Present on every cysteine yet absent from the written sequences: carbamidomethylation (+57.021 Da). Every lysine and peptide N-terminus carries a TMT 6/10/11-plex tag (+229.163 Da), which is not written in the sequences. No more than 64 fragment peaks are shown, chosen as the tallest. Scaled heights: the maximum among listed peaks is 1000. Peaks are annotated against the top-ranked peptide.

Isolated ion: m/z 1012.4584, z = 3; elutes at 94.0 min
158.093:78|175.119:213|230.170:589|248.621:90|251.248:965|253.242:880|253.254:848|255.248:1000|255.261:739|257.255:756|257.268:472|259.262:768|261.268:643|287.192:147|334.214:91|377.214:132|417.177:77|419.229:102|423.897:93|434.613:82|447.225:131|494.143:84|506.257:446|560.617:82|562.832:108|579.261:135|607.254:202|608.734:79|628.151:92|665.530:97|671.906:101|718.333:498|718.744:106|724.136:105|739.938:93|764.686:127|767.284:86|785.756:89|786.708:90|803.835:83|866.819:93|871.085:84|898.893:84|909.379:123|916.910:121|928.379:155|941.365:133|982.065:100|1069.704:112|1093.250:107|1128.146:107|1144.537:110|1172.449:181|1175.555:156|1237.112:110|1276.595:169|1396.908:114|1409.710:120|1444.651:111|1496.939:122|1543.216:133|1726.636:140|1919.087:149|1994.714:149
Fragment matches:
175.119: y1
377.214: y3
506.257: y4
718.333: y6
1175.555: y10
1276.595: y11
287.192: b1
447.225: b2
607.254: b3
928.379: b6
1172.449: b8
158.093: y1-NH3
419.229: a2
579.261: a3
230.170: cleaved tag
Peptide matches:
1. GCCFSSEDDKDTLTNEPDETTR 99%
Precursor error: -0.1 ppm
Share of listed intensity explained: 23%
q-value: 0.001
Taxon: Mytilus galloprovincialis

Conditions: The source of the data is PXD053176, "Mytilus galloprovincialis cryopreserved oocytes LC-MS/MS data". Sample species: Mytilus galloprovincialis. Experimental condition: material: oocytes; multiplexed conditions: seawater control, DMSO 1.5 M, ethylene glycol 1.5 M, each cryoprotectant with flash freezing or monitored slow freezing; fraction: 2. The proteins had been digested by trypsin. Data were collected on LTQ Orbitrap Elite.